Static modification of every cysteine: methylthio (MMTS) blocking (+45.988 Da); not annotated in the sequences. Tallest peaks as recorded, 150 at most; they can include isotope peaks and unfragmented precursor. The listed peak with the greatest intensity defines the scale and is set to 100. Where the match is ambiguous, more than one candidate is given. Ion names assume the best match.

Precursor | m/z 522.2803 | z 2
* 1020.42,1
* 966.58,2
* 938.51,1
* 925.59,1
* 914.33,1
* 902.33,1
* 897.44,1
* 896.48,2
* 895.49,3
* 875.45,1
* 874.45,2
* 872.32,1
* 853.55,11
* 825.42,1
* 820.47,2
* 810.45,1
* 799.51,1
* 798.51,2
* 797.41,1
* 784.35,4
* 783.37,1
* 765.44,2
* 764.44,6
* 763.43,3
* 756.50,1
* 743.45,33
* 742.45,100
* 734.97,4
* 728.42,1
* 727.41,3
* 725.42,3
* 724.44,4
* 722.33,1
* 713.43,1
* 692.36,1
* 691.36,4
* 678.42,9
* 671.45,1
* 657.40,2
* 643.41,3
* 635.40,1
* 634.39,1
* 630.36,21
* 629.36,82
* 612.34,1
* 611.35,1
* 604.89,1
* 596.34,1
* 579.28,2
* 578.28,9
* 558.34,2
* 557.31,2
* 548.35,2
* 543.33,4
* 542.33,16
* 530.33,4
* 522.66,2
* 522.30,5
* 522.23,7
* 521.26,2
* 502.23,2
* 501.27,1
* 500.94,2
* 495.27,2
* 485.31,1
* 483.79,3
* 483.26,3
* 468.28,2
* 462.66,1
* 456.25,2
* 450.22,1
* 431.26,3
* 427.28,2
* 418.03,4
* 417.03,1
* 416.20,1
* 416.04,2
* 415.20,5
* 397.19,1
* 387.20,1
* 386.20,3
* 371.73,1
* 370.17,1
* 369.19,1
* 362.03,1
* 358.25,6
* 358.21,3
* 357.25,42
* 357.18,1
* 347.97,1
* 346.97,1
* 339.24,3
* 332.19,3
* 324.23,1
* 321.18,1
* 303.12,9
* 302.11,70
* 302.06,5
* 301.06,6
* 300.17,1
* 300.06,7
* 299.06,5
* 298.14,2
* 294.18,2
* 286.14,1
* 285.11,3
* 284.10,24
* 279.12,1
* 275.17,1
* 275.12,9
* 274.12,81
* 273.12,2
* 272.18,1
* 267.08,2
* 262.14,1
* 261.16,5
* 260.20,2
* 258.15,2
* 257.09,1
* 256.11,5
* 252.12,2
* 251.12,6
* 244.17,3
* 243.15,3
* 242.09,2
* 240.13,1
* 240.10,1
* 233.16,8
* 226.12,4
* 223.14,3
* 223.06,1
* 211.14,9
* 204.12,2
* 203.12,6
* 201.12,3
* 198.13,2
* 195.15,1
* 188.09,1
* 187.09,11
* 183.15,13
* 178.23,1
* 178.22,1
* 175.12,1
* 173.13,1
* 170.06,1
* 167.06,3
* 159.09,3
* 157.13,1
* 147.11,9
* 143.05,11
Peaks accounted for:
y7	742.45
y6	629.36
a2	274.12
b2	302.11
y3	357.25
y7+i	743.45
b2-H2O	284.10
y6+i	630.36
y5	542.33
internal-PL-CO	183.15
internal-PL	211.14
a2+i	275.12
y1	147.11
b2+i	303.12
y3+i	358.25
b3	415.20
y7-H2O	724.44
internal-QP	226.12
y5+i	543.33
b2-H2O+i	285.11
internal-LSGQ	386.20
internal-LS	201.12
W immonium	159.09
y3-H2O	339.24
y7-NH3	725.42
y4-NH3	468.28
internal-SGQ	273.12
y2	260.20
y8-NH3^2	456.25
b4	502.23
internal-LSG	258.15
internal-WL-CO	272.18
internal-SGQP	370.17
internal-WL	300.17
b8	897.44
y4	485.31
y6-H2O	611.35
b3-H2O	397.19
b3+i	416.20
internal-WLS-H2O	369.19
internal-WLS	387.20
y7^2	371.73
y6-NH3	612.34
internal-LS-CO	173.13
internal-LSG-H2O	240.13
Suggested sequence: DWLSGQPLK
Conf.: 0.99
Other candidates: none found
Modifications: none; Explained intensity: 68%; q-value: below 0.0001; From protein: Ankyrin repeat domain-containing protein 11 (Ankrd11, E9Q4F7); Species: Mus musculus; Residues the ladder does not order: D1-W2

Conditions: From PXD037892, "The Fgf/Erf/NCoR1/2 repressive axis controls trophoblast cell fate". The sample was taken from Mus musculus. Recorded for this sample: strain: TSGFP trophoblast stem cell line; material: trophoblast stem cells; genotype: Tbl1x-3xFlag overexpression; treatment: PD0325901; dose: 3 µM; extract: anti-FLAG co-immunoprecipitation of nuclear extract, on-bead digest; method: Orbitrap Fusion Lumos. The enzyme used for digestion was trypsin. Method used for fragmentation: HCD.